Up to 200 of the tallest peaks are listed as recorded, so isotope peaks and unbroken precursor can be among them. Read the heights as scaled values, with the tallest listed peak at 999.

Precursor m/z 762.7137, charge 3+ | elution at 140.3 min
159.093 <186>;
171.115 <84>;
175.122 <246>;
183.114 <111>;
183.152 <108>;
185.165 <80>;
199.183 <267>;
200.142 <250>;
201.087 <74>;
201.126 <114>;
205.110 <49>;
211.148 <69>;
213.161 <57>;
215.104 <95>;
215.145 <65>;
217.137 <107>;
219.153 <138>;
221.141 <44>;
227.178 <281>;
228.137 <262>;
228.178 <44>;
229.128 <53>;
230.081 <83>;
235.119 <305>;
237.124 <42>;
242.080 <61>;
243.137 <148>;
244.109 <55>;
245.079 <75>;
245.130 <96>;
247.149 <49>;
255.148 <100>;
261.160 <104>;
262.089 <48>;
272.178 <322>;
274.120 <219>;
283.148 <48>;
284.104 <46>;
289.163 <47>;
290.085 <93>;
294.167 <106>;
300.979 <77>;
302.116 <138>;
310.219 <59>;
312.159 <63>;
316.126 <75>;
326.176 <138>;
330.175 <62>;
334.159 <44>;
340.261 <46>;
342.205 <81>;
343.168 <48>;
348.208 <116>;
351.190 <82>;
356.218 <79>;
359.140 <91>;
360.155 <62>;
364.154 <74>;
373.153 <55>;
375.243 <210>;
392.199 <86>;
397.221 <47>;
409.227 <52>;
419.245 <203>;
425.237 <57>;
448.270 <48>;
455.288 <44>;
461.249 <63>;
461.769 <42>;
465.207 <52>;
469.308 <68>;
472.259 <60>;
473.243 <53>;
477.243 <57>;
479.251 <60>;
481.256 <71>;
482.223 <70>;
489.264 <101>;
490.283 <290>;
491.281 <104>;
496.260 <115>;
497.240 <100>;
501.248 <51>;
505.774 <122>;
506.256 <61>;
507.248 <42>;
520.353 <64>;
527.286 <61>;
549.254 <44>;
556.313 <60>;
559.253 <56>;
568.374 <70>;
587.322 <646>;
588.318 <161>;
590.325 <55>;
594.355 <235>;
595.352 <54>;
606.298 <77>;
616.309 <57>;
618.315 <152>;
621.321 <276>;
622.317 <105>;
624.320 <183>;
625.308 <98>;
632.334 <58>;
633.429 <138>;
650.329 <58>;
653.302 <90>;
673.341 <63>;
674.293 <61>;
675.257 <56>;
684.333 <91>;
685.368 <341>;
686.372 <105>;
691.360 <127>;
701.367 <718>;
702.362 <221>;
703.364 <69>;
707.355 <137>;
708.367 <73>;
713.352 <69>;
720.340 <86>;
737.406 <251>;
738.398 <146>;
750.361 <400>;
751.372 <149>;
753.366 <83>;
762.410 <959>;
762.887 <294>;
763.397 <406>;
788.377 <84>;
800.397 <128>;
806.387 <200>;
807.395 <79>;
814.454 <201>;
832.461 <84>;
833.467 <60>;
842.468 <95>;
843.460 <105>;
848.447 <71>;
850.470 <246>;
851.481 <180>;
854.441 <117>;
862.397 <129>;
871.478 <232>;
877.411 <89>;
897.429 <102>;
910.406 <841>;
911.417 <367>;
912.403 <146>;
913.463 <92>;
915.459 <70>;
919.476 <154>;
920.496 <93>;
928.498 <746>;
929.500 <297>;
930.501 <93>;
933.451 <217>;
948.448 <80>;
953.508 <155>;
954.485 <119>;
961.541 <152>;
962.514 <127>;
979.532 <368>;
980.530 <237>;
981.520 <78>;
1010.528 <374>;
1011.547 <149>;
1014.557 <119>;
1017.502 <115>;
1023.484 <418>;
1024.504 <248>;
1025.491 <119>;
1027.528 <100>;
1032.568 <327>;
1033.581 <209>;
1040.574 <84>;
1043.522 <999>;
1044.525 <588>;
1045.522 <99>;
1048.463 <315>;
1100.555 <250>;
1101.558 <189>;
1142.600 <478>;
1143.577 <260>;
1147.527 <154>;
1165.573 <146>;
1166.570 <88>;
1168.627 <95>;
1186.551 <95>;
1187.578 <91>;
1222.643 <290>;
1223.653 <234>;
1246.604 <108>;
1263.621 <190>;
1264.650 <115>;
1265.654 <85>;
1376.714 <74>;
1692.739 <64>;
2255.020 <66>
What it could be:
1. FVPHIPFDFYLC[+57.0215]EMAFPR, probability 90%
Modifications: carbamidomethylation on C12
Molecular formula: C111H152N24O25S2
Precursor mass error: +17.1 ppm
Bonds covered: 13 of 17
Source protein: Interleukin enhancer-binding factor 2 (ILF2, Q12905)
Protein's organism: Homo sapiens
Precursor neutral mass: 2285.119 Da
Order not shown by the fragments: F1-V2, P3-H4, P6-D8
Labelled peaks:
175.122: y1+
219.153: a2+
247.149: b2+
255.148: y2-NH3+
272.178: y2+
419.245: y3+
477.243: b8++
481.256: b4+
490.283: y4+
594.355: b5+
621.321: y5+
750.361: y6+
910.406: y7+
911.417: y7+ isotope
953.508: b8+
1023.484: y8+
1100.555: b9+
1101.558: b9+ isotope
1186.551: y9+
1263.621: b10+
1376.714: b11+
1692.739: y13+

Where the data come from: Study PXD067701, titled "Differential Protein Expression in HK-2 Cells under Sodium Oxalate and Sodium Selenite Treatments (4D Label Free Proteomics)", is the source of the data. Sample species: Homo sapiens. The proteins underwent trypsin digestion. Precursors were fragmented using HCD; instrument: Q Exactive.